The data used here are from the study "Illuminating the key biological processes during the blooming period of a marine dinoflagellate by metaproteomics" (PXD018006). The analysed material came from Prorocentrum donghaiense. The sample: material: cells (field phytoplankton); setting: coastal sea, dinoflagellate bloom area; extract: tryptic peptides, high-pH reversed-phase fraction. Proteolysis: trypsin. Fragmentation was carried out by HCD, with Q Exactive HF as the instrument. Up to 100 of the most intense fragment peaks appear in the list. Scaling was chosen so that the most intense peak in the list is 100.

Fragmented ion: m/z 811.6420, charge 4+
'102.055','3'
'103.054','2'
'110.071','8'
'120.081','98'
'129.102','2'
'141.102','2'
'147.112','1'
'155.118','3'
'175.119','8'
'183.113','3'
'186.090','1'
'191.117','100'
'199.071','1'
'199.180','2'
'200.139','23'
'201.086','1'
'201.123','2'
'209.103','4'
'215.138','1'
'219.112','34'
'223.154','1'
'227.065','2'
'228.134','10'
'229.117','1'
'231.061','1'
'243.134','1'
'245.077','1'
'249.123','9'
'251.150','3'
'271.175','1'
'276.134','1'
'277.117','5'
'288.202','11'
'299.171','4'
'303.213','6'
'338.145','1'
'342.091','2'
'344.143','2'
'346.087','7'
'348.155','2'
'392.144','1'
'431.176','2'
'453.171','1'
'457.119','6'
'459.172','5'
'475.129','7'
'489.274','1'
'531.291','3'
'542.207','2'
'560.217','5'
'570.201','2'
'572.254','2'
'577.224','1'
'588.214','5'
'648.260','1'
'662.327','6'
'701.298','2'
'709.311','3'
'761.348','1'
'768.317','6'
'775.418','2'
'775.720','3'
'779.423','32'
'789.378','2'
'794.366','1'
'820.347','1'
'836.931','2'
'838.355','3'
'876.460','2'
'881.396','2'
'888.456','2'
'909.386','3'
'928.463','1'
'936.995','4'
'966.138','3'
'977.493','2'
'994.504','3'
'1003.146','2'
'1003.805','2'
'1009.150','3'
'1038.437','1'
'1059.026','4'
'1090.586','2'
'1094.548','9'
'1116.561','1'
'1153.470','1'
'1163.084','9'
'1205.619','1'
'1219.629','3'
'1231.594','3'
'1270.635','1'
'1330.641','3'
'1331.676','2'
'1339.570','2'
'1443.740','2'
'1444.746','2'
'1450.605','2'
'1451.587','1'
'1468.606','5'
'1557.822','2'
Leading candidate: AFEDDDIIHAEDTVDPVRDINTIM[+15.9949]AE[+14.0157]LR
Confidence: moderate
Lower-ranked matches: AFEDDDIIHAEDTVDPVRD[+14.0157]INTIM[+15.9949]AELR - very low
The peaks do not settle the modification site.
Observed mass: 3242.539 Da
Peak identities (top candidate):
Imm-E	102.055
Imm-H	110.071
Imm-F	120.081
y1	175.119
internal-TV-18	183.113
a2	191.117
internal-IN-28	200.139
internal-AE	201.086
internal-TV	201.123
internal-HA	209.103
internal-TI	215.138
b2	219.112
internal-IH-28	223.154
internal-ED-18	227.065
internal-IN	228.134
internal-DI	229.117
internal-DD	231.061
internal-ED	245.077
internal-FE-28	249.123
internal-IH	251.150
y2-17	271.175
internal-FE	277.117
y2	288.202
internal-HAE	338.145
internal-DDI	344.143
internal-DDD	346.087
b3	348.155
internal-FED	392.144
internal-DTVD	431.176
internal-HAED	453.171
internal-DDDI	459.172
internal-EDDD	475.129
y20^3	775.720
y13^2	779.423
b21^3	794.366
y14^2	836.931
y16^2	936.995
y25^3	966.138
y17^2	994.504
y26^3	1009.150
y18^2	1059.026
y9	1090.586
y19^2	1094.548
y20^2	1163.084
y10	1205.619
y21^2	1219.629